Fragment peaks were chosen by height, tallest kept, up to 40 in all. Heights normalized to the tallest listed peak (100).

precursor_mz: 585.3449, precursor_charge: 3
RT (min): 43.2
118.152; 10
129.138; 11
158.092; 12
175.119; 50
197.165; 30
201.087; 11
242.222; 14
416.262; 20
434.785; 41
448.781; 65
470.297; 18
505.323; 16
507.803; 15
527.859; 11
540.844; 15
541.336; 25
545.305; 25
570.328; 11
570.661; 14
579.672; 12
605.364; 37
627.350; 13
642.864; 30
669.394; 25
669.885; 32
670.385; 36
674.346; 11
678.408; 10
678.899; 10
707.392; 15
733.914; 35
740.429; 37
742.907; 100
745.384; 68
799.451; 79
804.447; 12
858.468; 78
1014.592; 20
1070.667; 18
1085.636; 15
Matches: {"(+28.03)-KIAEAQAK(+28.03)LAEEQLR": "moderate", "K(+28.03)IAEAQAK(+28.03)LAEEQLR": "very low"}
Positional isomers that this scan does not fully resolve.
Protein: Arginine and glutamate-rich protein 1 (Arglu1, Q3UL36)
Location: 209-223
Labelled peaks (first sequence): a1 129.138 | y1-NH3 158.092 | y1 175.119 | AE internal 201.087 | a2 242.222 | y3 416.262 | b8^2+ 448.781 | b4 470.297 | b9^2+ 505.323 | y8^2+ 507.803 | b10^2+ 540.844 | b5 541.336 | y4 545.305 | p-NH3^3+ 579.672 | b11^2+ 605.364 | y11^2+ 642.864 | b6 669.394 | b12^2+ 669.885 | b12^2+ M+1 670.385 | y5 674.346 | y12^2+ 707.392 | b13^2+ 733.914 | b7 740.429 | y13^2+ 742.907 | y6 745.384 | y14^2+ 799.451 | y7 858.468 | y8 1014.592 | y9 1085.636

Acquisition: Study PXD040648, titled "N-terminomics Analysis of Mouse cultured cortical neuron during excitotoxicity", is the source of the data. The origin of the sample is Mus musculus. Conditions of this sample: strain: C57BL/6; material: primary cortical neurons (embryonic, 7 days in vitro); medium: neurobasal medium with B27; extract: N-terminal peptide enrichment (TAILS); fraction: fraction 2. The peptides result from digestion with trypsin. Data were collected with HCD fragmentation on LTQ Orbitrap.